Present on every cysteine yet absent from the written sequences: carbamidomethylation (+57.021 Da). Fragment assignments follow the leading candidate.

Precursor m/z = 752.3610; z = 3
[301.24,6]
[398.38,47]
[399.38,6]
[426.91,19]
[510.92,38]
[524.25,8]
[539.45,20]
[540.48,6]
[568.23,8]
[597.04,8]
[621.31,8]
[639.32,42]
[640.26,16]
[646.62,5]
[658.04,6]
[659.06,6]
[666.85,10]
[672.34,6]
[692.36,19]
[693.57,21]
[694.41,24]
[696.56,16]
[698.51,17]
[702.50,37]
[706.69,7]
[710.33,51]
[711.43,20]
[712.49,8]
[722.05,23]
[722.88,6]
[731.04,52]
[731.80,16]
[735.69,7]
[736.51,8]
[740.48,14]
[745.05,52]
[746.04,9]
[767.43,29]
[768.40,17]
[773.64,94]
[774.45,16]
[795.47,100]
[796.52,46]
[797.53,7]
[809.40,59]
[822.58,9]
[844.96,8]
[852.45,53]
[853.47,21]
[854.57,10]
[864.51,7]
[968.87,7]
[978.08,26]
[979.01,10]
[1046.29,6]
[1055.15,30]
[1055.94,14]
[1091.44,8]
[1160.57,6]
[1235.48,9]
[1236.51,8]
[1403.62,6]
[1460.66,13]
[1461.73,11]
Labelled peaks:
m/z 698.51: y7
m/z 795.47: y8 +P
m/z 852.45: y9 +G
m/z 426.91: y9++
m/z 510.92: y11++ +PA
m/z 539.45: y12++ +G
m/z 696.56: y16++
m/z 745.05: y17++ +P
m/z 773.64: y18++ +G
m/z 809.40: y19++ +A
m/z 978.08: y23++
m/z 301.24: b4
m/z 568.23: b7 +PP(+15.99)G
m/z 639.32: b8 +A
m/z 710.33: b9 +A
m/z 767.43: b10 +G
m/z 1091.44: b14
m/z 1235.48: b16 +SG
m/z 666.85: b17++ +P
m/z 1403.62: b18 +A
m/z 702.50: b18++
m/z 1460.66: b19 +G
m/z 731.04: b19++
m/z 1055.15: b26++
m/z 621.31: b8-H2O
m/z 692.36: b9-H2O
m/z 1160.57: b15-H2O
m/z 658.04: b17-H2O++
m/z 693.57: b18-H2O++
m/z 722.05: b19-H2O++
m/z 1046.29: b26-H2O++
m/z 398.38: b5 or y8++
m/z 640.26: b8 iso1
m/z 711.43: b9 iso1
m/z 768.40: b10 iso1
m/z 796.52: y8 iso1
m/z 853.47: y9 iso1
m/z 1236.51: b16 iso1
m/z 1461.73: b19 iso1
Interpretation: GEGGPP(+15.99)GAAGPP(+15.99)GGSGPAGPP(+15.99)GPQGVK (prob. 40%) or GEGGP(+15.99)PGAAGPP(+15.99)GGSGPAGPP(+15.99)GPQGVK (prob. 15%)
Positional isomers that this scan does not fully resolve.

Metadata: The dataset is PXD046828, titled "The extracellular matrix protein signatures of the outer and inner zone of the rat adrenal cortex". Sample source (organism): Rattus norvegicus. Recorded for this sample: strain: Sprague-Dawley; extract: decellularized extracellular matrix; sex: female. Protease: trypsin. The measurements used LTQ Orbitrap Velos as the mass spectrometer and CID for fragmentation. Fragment masses are of low resolution, good to about 0.5 m/z.